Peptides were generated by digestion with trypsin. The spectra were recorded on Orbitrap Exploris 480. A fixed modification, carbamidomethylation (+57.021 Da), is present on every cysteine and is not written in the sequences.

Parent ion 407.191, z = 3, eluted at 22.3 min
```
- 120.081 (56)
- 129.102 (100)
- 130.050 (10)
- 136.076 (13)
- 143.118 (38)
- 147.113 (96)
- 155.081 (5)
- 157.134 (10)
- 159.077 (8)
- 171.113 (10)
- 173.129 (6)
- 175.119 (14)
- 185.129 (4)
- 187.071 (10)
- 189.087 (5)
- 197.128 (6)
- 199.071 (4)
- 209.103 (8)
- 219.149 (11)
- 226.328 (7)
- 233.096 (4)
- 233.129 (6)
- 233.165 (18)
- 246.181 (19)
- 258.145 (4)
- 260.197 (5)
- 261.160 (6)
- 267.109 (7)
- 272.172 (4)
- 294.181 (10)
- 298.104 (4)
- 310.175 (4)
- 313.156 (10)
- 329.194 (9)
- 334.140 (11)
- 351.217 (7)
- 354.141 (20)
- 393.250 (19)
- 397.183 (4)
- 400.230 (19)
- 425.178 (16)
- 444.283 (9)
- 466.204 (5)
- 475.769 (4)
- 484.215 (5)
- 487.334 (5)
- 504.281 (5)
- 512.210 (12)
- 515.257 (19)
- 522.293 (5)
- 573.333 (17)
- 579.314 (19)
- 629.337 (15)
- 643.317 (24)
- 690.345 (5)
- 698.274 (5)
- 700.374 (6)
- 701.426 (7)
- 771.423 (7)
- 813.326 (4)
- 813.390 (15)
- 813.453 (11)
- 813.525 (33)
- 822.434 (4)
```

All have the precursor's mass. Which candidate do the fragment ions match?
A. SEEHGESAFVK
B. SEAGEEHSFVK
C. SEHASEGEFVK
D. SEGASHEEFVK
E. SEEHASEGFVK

C

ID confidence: 99%
Annotated peaks:
- 120.08: immonium F
- 129.10: y1-H2O
- 147.11: y1
- 189.09: a2
- 197.13: y3^2
- 199.07: b2-H2O
- 246.18: y2
- 334.14: int(GEF)
- 354.14: b3
- 393.25: y3
- 397.18: a4
- 425.18: b4
- 484.22: a5
- 504.28: y4-H2O
- 512.21: b5
- 522.29: y4
- 579.31: y5
- 690.35: y6-H2O
- 698.27: b7